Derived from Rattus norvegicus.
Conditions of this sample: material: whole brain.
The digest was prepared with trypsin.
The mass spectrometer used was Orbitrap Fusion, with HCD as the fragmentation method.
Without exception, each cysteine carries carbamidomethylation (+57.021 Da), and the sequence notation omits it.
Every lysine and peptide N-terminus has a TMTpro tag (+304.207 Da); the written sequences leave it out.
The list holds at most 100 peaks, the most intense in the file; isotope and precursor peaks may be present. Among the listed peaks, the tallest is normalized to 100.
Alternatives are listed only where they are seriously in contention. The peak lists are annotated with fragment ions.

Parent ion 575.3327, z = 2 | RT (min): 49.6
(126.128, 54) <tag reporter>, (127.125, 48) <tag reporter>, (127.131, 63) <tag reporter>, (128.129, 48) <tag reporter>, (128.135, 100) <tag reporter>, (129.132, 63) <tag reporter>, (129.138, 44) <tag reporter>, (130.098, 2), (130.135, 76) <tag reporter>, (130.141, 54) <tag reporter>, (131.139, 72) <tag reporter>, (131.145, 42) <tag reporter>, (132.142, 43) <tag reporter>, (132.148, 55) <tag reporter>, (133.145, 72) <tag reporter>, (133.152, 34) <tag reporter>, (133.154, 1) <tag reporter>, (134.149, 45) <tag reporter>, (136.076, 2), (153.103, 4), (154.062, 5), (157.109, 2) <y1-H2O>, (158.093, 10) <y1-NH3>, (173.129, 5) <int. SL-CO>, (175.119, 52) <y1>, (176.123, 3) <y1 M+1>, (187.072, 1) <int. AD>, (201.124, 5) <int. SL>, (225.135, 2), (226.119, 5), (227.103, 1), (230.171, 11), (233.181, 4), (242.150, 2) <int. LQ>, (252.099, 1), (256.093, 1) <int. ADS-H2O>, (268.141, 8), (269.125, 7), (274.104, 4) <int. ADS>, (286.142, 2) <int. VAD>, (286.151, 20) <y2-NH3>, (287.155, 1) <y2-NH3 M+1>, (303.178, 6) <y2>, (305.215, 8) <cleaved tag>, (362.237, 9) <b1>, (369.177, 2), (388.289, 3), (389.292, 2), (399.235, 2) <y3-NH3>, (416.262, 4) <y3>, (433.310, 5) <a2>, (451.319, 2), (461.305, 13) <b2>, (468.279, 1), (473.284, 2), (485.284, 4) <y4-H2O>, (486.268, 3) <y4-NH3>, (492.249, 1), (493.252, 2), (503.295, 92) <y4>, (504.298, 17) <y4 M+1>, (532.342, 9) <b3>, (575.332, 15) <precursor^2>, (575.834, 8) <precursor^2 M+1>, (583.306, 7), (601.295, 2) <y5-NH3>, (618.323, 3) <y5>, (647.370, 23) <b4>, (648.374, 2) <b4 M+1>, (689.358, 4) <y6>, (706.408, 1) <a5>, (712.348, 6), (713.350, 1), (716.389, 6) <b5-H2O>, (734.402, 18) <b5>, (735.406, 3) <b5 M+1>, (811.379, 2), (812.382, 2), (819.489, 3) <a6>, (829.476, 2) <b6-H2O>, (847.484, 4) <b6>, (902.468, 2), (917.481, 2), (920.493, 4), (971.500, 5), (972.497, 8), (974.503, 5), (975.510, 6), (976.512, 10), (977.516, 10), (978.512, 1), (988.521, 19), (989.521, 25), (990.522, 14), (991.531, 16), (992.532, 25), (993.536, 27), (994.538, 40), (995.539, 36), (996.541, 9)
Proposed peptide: GVADSLQR - almost certain
Mods: only the fixed ones; Theoretical neutral mass: 1148.6474 Da; Error: +3.0 ppm; Explained intensity: 79%; Cleavages seen: 7 of 7; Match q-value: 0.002; Protein match: Transmembrane protein 132B (Tmem132b, A0A0G2K3D9); Measured neutral mass: 1148.651 Da